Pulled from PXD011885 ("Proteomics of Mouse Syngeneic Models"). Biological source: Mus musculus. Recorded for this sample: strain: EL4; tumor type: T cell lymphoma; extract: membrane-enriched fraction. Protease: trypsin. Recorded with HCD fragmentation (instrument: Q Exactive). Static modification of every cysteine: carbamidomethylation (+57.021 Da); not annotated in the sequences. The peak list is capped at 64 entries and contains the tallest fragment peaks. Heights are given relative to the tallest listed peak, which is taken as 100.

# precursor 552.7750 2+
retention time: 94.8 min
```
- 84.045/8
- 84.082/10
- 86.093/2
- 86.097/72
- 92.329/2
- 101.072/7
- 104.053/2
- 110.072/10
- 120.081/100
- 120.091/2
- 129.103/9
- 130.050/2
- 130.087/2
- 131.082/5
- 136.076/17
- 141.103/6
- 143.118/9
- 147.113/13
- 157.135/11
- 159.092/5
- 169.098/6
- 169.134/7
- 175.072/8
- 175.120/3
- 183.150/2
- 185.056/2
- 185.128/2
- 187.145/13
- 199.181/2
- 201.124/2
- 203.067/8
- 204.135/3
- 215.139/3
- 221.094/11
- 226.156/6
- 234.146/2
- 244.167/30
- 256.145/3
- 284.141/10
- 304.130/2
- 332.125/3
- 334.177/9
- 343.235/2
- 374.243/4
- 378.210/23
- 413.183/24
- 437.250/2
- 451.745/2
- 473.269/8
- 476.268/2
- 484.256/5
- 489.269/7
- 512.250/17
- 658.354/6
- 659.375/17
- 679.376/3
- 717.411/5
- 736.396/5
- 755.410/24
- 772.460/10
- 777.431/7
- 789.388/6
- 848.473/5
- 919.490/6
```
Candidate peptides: {"DSFPWEVPK": "confident, 99%"}
Modifications: none | Calculated mass: 1103.5288 Da | Precursor error: +6.0 ppm | Explained intensity: 49% | From protein: S-adenosylmethionine synthase isoform type-2 (Mat2a, Q3THS6) | Position in protein: 383-391 | Protein's organism: Mus musculus | Neutral mass: 1103.535 Da | Order not fixed by the main ion series: D1-S2, W5-E6
Fragment annotation: 120.081 immonium F, 244.167 y(2), 413.183 PWE internal, 755.410 y(6), 378.210 y(6)^2, 512.250 PWEV internal, 147.113 y(1), 84.082 immonium K-17, 129.103 y(1)-18, 203.067 b(2), 175.072 a(2), 84.045 immonium E-18, 658.354 y(5), 226.156 y(2)-18, 159.092 immonium W, 332.125 b(3)-18, 343.235 y(3), 130.087 y(1)-17, 185.056 b(2)-18, 451.745 y(7)^2